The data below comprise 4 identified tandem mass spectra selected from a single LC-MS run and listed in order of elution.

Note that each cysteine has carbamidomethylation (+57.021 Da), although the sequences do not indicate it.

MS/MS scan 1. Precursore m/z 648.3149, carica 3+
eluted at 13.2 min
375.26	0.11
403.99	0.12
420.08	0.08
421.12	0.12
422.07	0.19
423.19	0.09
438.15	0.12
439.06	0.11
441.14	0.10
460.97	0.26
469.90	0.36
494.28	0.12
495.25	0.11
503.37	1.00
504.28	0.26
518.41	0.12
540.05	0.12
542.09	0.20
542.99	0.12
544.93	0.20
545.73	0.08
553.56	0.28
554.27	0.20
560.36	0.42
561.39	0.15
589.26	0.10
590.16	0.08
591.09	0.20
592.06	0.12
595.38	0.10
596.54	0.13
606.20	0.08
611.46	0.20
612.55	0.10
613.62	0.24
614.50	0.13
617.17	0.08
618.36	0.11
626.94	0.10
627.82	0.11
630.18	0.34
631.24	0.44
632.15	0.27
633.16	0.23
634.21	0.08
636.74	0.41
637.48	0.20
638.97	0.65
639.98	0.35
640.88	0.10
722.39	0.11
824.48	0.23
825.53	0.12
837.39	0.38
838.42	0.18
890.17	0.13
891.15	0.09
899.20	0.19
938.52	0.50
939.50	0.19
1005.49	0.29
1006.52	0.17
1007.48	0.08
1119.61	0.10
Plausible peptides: {"NTAHTVTVNPADCNTTVK": "fairly confident"}
Formula: C79H131N25O30S | Share of listed intensity explained: 36% | Species: Leishmania infantum
Ion assignments: y9++ at 503.37; b9 at 938.52; y10++ at 560.36; y7 at 837.39; b9++ at 469.90; y9 at 1005.49; b8 at 824.48; b12++ at 611.46; b17++ at 899.20; b9 isotope at 939.50; y7 isotope at 838.42; y9 isotope at 1006.52; b10++ at 518.41; b8 isotope at 825.53; y6 at 722.39; y10 at 1119.61

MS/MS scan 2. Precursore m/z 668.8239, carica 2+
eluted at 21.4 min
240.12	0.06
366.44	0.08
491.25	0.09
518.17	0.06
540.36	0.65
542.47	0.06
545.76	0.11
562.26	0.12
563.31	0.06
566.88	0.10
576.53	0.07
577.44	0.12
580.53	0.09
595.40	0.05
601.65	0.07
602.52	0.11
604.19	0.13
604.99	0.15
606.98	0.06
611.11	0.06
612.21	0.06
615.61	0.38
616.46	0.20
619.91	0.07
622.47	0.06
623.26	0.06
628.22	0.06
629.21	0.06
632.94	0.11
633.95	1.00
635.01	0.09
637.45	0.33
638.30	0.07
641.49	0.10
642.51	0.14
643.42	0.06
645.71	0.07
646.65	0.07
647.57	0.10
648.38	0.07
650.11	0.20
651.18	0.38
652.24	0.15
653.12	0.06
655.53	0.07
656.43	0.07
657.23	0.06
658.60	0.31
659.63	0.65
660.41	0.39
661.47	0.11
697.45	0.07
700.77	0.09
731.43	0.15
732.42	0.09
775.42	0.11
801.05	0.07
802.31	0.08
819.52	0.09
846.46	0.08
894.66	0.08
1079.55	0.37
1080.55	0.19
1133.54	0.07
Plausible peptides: {"[Acetyl]-SQPYSAVADATGK": "confident"}
Formula: C57H89N15O22 | Share of listed intensity explained: 30% | Species: Leishmania infantum
Ion assignments: y11++ at 540.36; prec-H2O++ at 659.63; y11 at 1079.55; y11 isotope at 1080.55; y12++ at 604.19; y6 at 562.26; b7 at 775.42; y9 at 819.52; y5 at 491.25; y9-NH3 at 802.31; b8 at 846.46; b11 at 1133.54; b4 at 518.17; b2-H2O at 240.12; y6 isotope at 563.31

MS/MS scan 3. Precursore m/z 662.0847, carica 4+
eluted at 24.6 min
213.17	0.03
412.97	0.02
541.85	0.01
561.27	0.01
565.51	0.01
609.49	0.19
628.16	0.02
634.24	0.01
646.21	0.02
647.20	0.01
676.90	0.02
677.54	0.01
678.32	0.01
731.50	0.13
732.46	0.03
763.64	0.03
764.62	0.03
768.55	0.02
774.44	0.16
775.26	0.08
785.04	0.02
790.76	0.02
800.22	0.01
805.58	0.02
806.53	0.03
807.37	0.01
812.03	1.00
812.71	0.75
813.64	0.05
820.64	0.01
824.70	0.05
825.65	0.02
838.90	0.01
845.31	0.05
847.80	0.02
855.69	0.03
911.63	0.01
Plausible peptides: {"LVLEYM[Oxidation]EYHCGNPAQPIEKPLK": "fairly confident"}
Formula: C119H185N29O35S2 | Share of listed intensity explained: 49% | Species: Leishmania infantum
Ion assignments: b13++ or y20+++ at 812.03; y19+++ at 774.44; y18+++ at 731.50; y7 at 824.70; y7-H2O at 806.53; b2 at 213.17; y7++ at 412.97; y7 isotope at 825.65; y7-H2O isotope at 807.37

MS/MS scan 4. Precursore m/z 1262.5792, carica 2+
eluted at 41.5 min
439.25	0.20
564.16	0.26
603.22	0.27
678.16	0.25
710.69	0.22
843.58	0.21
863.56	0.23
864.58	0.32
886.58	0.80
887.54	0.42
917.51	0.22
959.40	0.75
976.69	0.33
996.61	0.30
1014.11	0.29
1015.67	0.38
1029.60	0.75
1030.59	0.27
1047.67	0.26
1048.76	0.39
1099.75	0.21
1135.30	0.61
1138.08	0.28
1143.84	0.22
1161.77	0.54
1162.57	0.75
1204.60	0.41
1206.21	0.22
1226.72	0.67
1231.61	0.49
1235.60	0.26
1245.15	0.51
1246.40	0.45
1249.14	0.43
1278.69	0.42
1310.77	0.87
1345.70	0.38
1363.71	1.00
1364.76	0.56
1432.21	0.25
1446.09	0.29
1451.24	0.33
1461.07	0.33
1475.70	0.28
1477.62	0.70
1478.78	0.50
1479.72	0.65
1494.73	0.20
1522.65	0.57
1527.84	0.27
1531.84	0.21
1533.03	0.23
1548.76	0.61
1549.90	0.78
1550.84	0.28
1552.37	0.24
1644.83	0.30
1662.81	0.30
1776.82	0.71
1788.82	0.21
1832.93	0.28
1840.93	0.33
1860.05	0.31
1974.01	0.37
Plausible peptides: {"ADFETLADLANSDFQGYNTFER": "fairly confident"}
Formula: C111H158N28O40 | Share of listed intensity explained: 36% | Species: Leishmania infantum
Ion assignments: y11 at 1363.71; y7 at 886.58; b10-H2O at 1029.60; y15 at 1776.82; y12 at 1477.62; y13 at 1548.76; y11 isotope at 1364.76; y9 or b11 at 1161.77; y12 isotope at 1478.78; y7 isotope at 887.54; b9 at 976.69; b17-H2O at 1840.93; y8-H2O at 996.61; y14-NH3 at 1644.83; b10-H2O isotope at 1030.59; b10 at 1047.67; b5 at 564.16; b8 at 863.56; y13-NH3 isotope at 1533.03; y13-NH3 at 1531.84

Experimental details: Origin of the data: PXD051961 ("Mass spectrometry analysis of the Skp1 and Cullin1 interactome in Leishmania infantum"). The biological material was derived from Leishmania infantum. Affinity purification–mass spectrometry was used to define the interactomes of the Cullin-1-RING ligase components SKP1 and CUL1 in Leishmania infantum promastigotes. Lines expressing endogenously tagged 3xmyc-mCherry::SKP1 or 3xmyc-mCherry::CUL1 (three replicates each) were immunoprecipitated with anti-myc beads and compared to the untagged parental Cas9 T7 line (two replicates) as a negative control. Sample conditions: material: promastigote cells; genotype: 3xmyc-mCherry::SKP1 tagged; treatment: anti-myc pull-down, bait SKP1; extract: anti-myc immunoprecipitate, on-bead tryptic digest. Enzyme used for proteolysis: trypsin. The mass spectrometer used was LTQ Orbitrap Velos, with CID as the fragmentation method. MS2 resolution: low (0.5 m/z tolerance).